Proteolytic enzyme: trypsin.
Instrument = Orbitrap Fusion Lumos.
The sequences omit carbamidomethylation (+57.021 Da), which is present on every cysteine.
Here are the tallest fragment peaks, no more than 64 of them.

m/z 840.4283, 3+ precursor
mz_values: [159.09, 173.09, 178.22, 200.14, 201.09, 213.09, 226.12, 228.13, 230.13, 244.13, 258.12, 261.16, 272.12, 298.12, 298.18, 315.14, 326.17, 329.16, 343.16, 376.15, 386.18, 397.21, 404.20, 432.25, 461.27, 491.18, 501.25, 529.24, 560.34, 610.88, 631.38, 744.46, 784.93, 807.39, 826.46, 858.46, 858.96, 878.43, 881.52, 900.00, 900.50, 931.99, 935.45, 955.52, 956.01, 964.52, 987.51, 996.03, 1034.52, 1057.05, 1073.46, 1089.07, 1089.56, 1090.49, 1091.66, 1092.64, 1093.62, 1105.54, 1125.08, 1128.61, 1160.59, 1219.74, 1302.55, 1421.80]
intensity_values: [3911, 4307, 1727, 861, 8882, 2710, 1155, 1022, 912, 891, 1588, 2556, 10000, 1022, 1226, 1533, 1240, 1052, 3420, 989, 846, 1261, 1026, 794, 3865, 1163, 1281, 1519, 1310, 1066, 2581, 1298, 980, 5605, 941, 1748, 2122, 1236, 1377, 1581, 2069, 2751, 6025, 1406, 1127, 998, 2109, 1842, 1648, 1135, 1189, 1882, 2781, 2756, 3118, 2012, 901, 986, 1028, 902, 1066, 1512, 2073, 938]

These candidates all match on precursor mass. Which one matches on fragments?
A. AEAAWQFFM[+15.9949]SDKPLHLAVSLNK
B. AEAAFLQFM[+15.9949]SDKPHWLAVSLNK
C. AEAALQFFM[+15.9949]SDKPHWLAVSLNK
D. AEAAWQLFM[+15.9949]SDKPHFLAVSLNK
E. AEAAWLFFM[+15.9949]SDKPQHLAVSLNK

Answer: A (AEAAWQFFM[+15.9949]SDKPLHLAVSLNK).

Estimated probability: 99%
Ions assigned: [(261.16, "y2+ +NK"), (461.27, "y4+ +SL"), (560.34, "y5+ +V"), (631.38, "y6+ +A"), (744.46, "y7+ +L"), (881.52, "y8+ +H"), (1091.66, "y10+ +PL"), (1219.74, "y11+ +K"), (1421.80, "y13+ +SD"), (784.93, "y14++ +M[+15.9949]"), (858.46, "y15++ +F"), (931.99, "y16++ +F"), (996.03, "y17++ +Q"), (1089.07, "y18++ +W"), (201.09, "b2+ +AE"), (272.12, "b3+ +A"), (343.16, "b4+ +A"), (529.24, "b5+ +W"), (826.46, "y15-CH4SO++"), (900.00, "y16-CH4SO++"), (987.51, "y17-NH3++"), (173.09, "a2+"), (244.13, "a3+"), (501.25, "a5+"), (230.13, "AW-CO internal"), (258.12, "AW internal"), (315.14, "WQ internal"), (329.16, "AAW internal"), (386.18, "AWQ internal"), (159.09, "imm. W"), (858.96, "y15++ isotope"), (900.50, "y16-CH4SO++ isotope"), (1089.56, "y18++ isotope")]
Probable second peptide in the scan: NIGDINQDGYPDIAVGAPYDDLGK (3+), giving b2+ 228.13, y4+ 432.25, y7+ 807.39, y8+ 878.43, y9+ 935.45, y10+ 1034.52, b12+ 1302.55